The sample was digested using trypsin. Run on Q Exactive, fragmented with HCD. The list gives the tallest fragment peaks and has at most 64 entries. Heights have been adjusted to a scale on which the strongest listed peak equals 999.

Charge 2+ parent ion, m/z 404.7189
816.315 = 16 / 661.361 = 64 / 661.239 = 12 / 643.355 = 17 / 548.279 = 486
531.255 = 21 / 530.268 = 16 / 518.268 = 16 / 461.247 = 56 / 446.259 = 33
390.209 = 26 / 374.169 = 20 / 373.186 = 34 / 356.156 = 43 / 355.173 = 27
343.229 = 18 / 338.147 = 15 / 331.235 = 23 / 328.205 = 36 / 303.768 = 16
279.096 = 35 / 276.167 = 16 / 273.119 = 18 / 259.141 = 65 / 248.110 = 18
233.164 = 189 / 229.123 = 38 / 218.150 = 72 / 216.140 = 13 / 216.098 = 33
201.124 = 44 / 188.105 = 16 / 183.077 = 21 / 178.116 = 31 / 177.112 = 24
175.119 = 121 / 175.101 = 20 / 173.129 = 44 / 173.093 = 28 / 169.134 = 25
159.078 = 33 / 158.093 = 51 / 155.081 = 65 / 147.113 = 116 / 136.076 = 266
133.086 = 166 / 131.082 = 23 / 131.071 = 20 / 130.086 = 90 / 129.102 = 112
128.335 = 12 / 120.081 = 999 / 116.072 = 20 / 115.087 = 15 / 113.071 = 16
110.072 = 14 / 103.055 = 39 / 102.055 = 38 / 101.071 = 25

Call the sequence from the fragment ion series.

The precursor at m/z 404.7189, charge 2+, has a neutral mass of 807.423 Da.

From a start of water plus a proton (19.018), the y ions read from the C-terminal end:
y1 175.119: +156.101 = R
y2 276.167: +101.048 = T
y3 390.209: +114.042 = N
y4 461.247: +71.038 = A
y5 548.279: +87.032 = S
y6 661.361: +113.082 = L/I
Step from the final y ion to the whole peptide (MH+): 147.07 = F

This spectrum was matched to FLSANTR, which has a computed mass of 807.424 Da. These steps cannot tell L from I.

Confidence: 99%
Labelled peaks: y1 (175.119), y2 (276.167), y3 (390.209), y4 (461.247), y5 (548.279), y6 (661.361), y1-NH3 (158.093), y2-NH3 (259.141), y3-NH3 (373.186), y5-H2O (530.268), y5-NH3 (531.255), y6-H2O (643.355), a2 (233.164), int(SA-CO) (131.082), int(SA) (159.078), int(LS-CO) (173.129), int(LS) (201.124), int(NT) (216.098), int(SAN) (273.119), int(SANT) (374.169), imm(F) (120.081)